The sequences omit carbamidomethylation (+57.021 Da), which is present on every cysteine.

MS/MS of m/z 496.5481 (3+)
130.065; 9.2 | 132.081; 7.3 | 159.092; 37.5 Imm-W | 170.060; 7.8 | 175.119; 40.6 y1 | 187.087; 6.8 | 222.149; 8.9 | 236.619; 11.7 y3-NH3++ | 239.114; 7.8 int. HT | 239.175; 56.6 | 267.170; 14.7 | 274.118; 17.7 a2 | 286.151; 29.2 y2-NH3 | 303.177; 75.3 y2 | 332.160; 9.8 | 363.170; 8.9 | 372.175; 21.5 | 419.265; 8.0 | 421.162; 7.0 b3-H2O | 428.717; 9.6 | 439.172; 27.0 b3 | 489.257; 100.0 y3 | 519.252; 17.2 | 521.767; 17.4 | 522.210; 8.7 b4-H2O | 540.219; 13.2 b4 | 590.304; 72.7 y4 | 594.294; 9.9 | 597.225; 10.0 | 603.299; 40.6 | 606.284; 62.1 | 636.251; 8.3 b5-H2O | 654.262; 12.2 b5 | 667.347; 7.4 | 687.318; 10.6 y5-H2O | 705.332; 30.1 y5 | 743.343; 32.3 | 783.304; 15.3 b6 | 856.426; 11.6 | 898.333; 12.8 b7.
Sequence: DWHTNEDTWQR, probability 99%
Molecular formula: C64H86N20O22
Bond coverage: 8 of 10

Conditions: The digesting enzyme was trypsin. Acquired on Q Exactive.